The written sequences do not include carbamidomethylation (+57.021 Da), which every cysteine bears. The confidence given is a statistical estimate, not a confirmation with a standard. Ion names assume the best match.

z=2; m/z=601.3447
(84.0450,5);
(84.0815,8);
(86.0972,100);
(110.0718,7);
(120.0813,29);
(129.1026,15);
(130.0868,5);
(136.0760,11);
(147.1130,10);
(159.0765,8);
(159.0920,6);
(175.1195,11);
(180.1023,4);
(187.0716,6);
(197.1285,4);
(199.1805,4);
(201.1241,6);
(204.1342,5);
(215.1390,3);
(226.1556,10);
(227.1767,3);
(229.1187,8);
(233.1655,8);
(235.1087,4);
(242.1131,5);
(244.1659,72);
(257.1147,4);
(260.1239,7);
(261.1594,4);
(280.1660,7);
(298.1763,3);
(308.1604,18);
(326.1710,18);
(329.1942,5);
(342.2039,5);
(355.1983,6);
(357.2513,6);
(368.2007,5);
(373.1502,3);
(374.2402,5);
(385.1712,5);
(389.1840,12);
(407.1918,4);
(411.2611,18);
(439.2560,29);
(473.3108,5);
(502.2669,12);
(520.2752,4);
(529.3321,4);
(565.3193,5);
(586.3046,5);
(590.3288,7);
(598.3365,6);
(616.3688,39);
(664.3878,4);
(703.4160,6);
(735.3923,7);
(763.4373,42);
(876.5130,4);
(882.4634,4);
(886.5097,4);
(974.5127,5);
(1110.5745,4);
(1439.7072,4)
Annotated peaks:
y(1) +K: 147.1130
y(2) +P: 244.1659
y(3) +I: 357.2513
y(5) +AT: 529.3321
y(6) +S: 616.3688
y(7) +F: 763.4373
y(8) +L: 876.5130
b(3) +(-17.03)-QTL: 326.1710
b(4) +L: 439.2560
y(1)-H2O: 129.1026
y(1)-NH3: 130.0868
y(2)-H2O: 226.1556
b(3)-H2O: 308.1604
a(1): 84.0450
a(3): 298.1763
a(4): 411.2611
int(SA): 159.0765
int(TL-H2O): 197.1285
int(LL-CO): 199.1805
int(TL): 215.1390
int(LL): 227.1767
int(LF-CO): 233.1655
int(FS): 235.1087
int(SAT-H2O): 242.1131
int(SAT): 260.1239
int(LF): 261.1594
int(FSAT): 407.1918
Imm-K-NH3: 84.0815
Imm-L/I: 86.0972
Imm-F: 120.0813
Suggested sequence: (-17.03)-QTLLFSATIPK, probability 0.99
Modified residues: cyclisation to pyroglutamate on the N-terminus | Molecular formula: C57H92N12O16 | Mass error: -0.5 ppm | Explained intensity: 71% | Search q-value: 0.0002 | Precursor neutral mass: 1200.675 Da | Stretches of unproven order: Q1-L3, A7-T8

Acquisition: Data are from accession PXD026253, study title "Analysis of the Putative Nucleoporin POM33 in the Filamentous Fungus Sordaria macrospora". Species sampled: Sordaria macrospora. Sample conditions: material: mycelium; medium: biomalt maize medium (BMM), liquid; time: 3 days growth; extract: anti-TagRFP-T pulldown, in-gel tryptic digest. The digestion used trypsin. MS instrument: Q Exactive HF. Fragments with a clear isotope pattern were recalculated as singly charged ions.